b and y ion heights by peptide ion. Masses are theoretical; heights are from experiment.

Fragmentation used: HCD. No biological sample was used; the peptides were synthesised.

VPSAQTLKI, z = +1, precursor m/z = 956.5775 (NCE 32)
197.128 → 16.2 [b2], 260.197 → 37.6 [y2], 284.160 → 14.4 [b3], 355.198 → 37.0 [b4], 373.281 → 7.9 [y3], 474.329 → 31.2 [y4], 483.256 → 100.0 [b5], 584.304 → 80.5 [b6]
602.387 → 13.7 [y5], 673.424 → 18.8 [y6], 697.388 → 96.4 [b7], 760.456 → 17.5 [y7], 825.483 → 74.1 [b8], 857.509 → 54.3 [y8]

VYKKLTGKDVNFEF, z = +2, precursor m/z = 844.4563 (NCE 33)
166.086 → 41.8 [y1], 263.139 → 55.6 [b2], 295.129 → 24.6 [y2], 391.234 → 15.7 [b3], 442.197 → 20.9 [y3], 519.329 → 50.7 [b4], 566.840 → 36.6 [b10^2+], 623.861 → 45.5 [b11^2+]
632.413 → 100.0 [b5], 697.396 → 53.7 [b12^2+], 713.390 → 35.1 [y12^2+], 733.461 → 52.6 [b6], 761.917 → 65.6 [b13^2+], 790.482 → 20.6 [b7], 918.577 → 21.0 [b8], 955.452 → 49.0 [y8]
1033.604 → 28.5 [b9], 1056.500 → 68.9 [y9], 1132.672 → 79.6 [b10], 1169.584 → 77.7 [y10], 1246.715 → 34.1 [b11], 1297.679 → 61.2 [y11]

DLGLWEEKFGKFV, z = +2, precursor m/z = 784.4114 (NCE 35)
118.086 → 1.1 [y1], 229.118 → 38.5 [b2], 265.155 → 18.7 [y2], 286.140 → 100.0 [b3], 393.250 → 4.1 [y3], 399.224 → 12.0 [b4], 427.742 → 0.2 [y7^2+], 450.271 → 4.9 [y4]
492.263 → 0.2 [y8^2+], 585.303 → 10.2 [b5], 597.340 → 4.5 [y5], 641.845 → 1.6 [y10^2+], 652.338 → 0.3 [b11^2+], 670.356 → 2.2 [y11^2+], 714.346 → 2.0 [b6], 725.434 → 6.1 [y6]
725.872 → 1.9 [b12^2+], 726.898 → 0.4 [y12^2+], 843.388 → 0.8 [b7], 854.477 → 5.9 [y7], 971.483 → 0.2 [b8], 983.520 → 8.6 [y8], 1118.552 → 1.8 [b9], 1169.599 → 10.7 [y9]
1175.573 → 0.8 [b10], 1282.683 → 0.3 [y10], 1303.668 → 0.4 [b11], 1339.704 → 0.7 [y11]

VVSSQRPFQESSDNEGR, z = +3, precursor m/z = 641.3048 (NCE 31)
175.119 → 1.3 [y1], 199.144 → 10.5 [b2], 232.140 → 3.7 [y2], 286.176 → 1.1 [b3], 361.183 → 0.5 [y3], 475.226 → 5.0 [y4], 590.253 → 1.6 [y5], 677.285 → 2.7 [y6]
711.324 → 2.7 [y12^2+], 764.317 → 4.5 [y7], 775.353 → 2.4 [y13^2+], 818.869 → 8.7 [y14^2+], 845.887 → 1.1 [b15^2+], 862.385 → 100.0 [y15^2+], 893.360 → 3.2 [y8], 911.919 → 11.0 [y16^2+]
1021.418 → 0.6 [y9], 1265.539 → 2.1 [y11]